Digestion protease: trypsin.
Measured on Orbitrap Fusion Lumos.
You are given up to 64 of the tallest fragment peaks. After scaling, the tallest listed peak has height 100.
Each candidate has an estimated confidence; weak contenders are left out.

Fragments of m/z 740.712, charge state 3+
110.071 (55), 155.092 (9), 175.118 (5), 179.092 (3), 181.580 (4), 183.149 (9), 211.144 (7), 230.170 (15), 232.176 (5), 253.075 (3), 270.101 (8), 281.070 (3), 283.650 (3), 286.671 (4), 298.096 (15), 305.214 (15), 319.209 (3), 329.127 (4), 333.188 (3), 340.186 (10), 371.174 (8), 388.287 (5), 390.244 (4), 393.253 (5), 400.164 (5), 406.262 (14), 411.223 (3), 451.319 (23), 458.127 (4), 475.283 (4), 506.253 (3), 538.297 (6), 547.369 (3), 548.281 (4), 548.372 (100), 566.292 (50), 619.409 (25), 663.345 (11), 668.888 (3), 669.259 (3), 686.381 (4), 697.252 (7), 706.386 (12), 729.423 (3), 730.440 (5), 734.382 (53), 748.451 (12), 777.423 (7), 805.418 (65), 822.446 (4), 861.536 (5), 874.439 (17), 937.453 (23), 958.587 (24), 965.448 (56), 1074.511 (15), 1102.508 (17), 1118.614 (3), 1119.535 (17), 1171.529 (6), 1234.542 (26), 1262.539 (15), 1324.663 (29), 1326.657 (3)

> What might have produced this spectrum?
[TMTpro]-TC[Carbamidomethyl]PAAC[Carbamidomethyl]HC[Carbamidomethyl]PLEAPK[TMTpro]
Estimated probability: 0.99
Also possible: n/a

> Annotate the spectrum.
548.372: y2; 805.418: b5; 965.448: b6; 110.071: Imm-H; 734.382: b4; 566.292: b2; 1234.542: a8; 619.409: y3; 958.587: y6; 937.453: a6; 451.319: y1; 1102.508: b7; 305.214: cleaved tag; 298.096: int(C[Carbamidomethyl]H); 1074.511: a7; 1262.539: b8; 406.262: b1; 748.451: y4; 706.386: a4; 663.345: b3; 340.186: int(PLE); 183.149: int(PL-CO); 371.174: int(C[Carbamidomethyl]PL); 270.101: int(C[Carbamidomethyl]H-CO); 211.144: int(PL); 777.423: a5; 697.252: int(PAAC[Carbamidomethyl]HC[Carbamidomethyl]); 538.297: a2; 400.164: int(C[Carbamidomethyl]PAA); 861.536: y5; 730.440: y4-H2O; 329.127: int(C[Carbamidomethyl]PA); 458.127: int(C[Carbamidomethyl]HC[Carbamidomethyl]); 548.281: b2-H2O; 1118.614: y7; 411.223: int(PLEA)

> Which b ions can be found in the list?
b1, b2, b3, b4, b5, b6, b7 and b8.

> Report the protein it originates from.
CCN family member 1 (Ccn1, P18406), residues 25 to 38.